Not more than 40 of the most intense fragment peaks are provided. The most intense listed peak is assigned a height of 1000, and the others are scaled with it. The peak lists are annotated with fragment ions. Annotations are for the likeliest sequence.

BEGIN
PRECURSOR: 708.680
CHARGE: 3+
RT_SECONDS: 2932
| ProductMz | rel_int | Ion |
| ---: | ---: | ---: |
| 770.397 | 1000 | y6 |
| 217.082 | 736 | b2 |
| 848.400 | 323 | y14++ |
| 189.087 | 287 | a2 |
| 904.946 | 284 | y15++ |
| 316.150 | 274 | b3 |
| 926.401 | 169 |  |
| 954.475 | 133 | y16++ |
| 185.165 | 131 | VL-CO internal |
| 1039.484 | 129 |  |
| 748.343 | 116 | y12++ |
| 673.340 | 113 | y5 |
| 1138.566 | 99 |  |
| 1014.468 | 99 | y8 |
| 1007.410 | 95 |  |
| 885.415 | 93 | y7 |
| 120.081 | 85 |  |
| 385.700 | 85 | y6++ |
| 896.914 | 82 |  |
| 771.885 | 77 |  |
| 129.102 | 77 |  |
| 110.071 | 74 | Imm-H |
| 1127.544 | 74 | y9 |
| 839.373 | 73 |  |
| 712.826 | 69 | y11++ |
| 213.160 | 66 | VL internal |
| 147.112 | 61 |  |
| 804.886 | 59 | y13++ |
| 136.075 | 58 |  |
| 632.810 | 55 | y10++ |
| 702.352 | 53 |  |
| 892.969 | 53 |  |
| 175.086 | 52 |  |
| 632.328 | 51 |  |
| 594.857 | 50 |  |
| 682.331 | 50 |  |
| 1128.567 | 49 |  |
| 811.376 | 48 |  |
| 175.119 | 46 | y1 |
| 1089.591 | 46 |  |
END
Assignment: SEVLSLAC(cam)HLEDPPC(cam)LQR
Probability: 0.99
Monoisotopic mass: 2123.0140 Da | Share of listed intensity explained: 74% | Backbone bonds with an ion: 13 of 17 | Measured neutral mass: 2123.018 Da

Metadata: Organism: Scophthalmus maximus. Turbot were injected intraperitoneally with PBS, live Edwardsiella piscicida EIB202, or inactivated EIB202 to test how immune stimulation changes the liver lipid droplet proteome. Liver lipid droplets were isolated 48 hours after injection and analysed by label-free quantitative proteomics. Conditions of this sample: material: liver lipid droplets; time: 48 hours post-injection; treatment: PBS injection (control). Cleavage enzyme: trypsin. Mass spectrometer: Q Exactive HF. Fragmentation method: HCD.